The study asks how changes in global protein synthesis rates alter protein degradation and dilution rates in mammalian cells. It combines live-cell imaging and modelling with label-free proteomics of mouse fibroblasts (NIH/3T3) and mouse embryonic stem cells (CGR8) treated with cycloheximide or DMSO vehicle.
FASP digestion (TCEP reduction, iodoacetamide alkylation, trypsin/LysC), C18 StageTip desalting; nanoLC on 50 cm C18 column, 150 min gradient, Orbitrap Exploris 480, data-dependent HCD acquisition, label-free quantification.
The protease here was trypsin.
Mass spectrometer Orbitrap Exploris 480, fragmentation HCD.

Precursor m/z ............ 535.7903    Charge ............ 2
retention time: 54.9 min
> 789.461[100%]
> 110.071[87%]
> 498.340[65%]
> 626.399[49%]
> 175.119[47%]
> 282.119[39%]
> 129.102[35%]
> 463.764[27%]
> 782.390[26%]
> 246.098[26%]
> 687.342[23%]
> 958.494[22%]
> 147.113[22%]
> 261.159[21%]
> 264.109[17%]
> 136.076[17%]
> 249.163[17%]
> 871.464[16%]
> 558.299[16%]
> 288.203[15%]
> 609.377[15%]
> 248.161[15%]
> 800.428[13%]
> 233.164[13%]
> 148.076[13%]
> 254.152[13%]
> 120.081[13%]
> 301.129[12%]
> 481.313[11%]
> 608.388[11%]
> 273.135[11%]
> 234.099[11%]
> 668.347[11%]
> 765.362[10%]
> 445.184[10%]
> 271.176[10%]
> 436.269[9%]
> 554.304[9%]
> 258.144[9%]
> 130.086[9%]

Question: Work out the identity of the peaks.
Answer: immonium H (110.07); immonium Y (136.08); y1 (175.12); b3-H2O (264.11); y2-NH3 (271.18); internal HY-CO (273.14); b3 (282.12); y2 (288.20); internal HY (301.13); b4 (445.18); y7^2 (463.76); y4-NH3 (481.31); y4 (498.34); y5-NH3 (609.38); y5 (626.40); b7-H2O (765.36); y6 (789.46)

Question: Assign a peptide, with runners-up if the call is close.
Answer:
#1 GSHYQPILR, secure, 99%

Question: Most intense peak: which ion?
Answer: The identity of the m/z 789.461 peak is y6: the last 6 residues (YQPILR), charge 1+.

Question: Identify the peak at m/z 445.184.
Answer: That's b4 at m/z 445.184, in other words the first 4 residues (GSHY), charge 1+.

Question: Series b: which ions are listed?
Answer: b3 and b4.